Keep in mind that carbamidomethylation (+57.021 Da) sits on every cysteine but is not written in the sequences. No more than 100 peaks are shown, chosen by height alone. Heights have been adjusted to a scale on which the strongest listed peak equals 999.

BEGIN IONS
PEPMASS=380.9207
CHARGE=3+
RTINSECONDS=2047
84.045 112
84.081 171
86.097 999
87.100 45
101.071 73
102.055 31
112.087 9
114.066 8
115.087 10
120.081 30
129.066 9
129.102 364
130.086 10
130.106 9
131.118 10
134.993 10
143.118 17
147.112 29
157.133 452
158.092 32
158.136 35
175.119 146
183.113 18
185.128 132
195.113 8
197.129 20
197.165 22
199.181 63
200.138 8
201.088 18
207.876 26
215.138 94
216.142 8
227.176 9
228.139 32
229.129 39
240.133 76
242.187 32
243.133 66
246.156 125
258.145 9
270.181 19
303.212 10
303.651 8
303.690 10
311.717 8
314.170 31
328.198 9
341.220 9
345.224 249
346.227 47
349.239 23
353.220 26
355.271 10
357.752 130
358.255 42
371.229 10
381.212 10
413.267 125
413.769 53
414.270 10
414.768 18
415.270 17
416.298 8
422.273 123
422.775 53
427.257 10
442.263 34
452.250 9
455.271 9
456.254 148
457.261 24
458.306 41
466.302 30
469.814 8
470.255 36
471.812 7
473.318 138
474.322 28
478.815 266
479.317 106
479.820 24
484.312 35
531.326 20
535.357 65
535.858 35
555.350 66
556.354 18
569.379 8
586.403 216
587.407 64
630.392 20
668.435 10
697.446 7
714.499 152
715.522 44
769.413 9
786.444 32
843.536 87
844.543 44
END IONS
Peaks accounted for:
86.097	L/I immonium
157.133	a2
129.102	y1-H2O
478.815	y8++
586.403	y5
84.081	K-NH3 immonium
714.499	y6
473.318	y4
185.128	b2
357.752	y6++
413.267	y7-H2O++
422.273	y7++
84.045	E-H2O immonium
479.317	y8++ isotope
215.138	int(IE-CO)
843.536	y7
240.133	int(EK-H2O)
243.133	int(IE)
555.350	b5
535.357	y9++
587.407	y5 isotope
199.181	int(LI-CO)
413.769	y7-H2O++ isotope
422.775	y7++ isotope
87.100	L/I immonium isotope
844.543	y7 isotope
358.255	y6++ isotope
484.312	int(LIEK)
535.858	y9++ isotope
158.136	a2 isotope
242.187	int(KL)
102.055	E immonium
147.112	y1
474.322	y4 isotope
353.220	int(IEK-H2O)
479.820	y8++ 2nd isotope
349.239	y6-NH3++
556.354	b5 isotope
414.270	y7-H2O++ 2nd isotope
371.229	int(IEK)
130.086	y1-NH3
668.435	b6
303.212	y2
427.257	b4
227.176	int(LI)
130.106	y1-H2O isotope
258.145	int(EK)
112.087	R-NH3 immonium
469.814	y8-H2O++
216.142	int(IE-CO) isotope
200.138	y3-NH3++
569.379	y5-NH3
416.298	y3
Proposed peptide: ALIEKLGLRK
Confidence: secure
Elemental formula: C52H97N15O13; Cleavages seen: 9 of 9; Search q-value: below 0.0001; Protein: Small ribosomal subunit protein uS15 (rpsO, A0A095G4H4); Location: 80-89; Measured neutral mass: 1139.740 Da

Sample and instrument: Sample organism: Burkholderia sp. H5.7(2011). Recorded for this sample: strain: SRS-46; genome: SAMN08567954; material: cells; treatment: uranyl nitrate; dose: 1000 µM uranium; time: 1 day; medium: 4 M medium with 0.04% yeast extract. Digestion: trypsin. What were the spectra measured on? Q Exactive.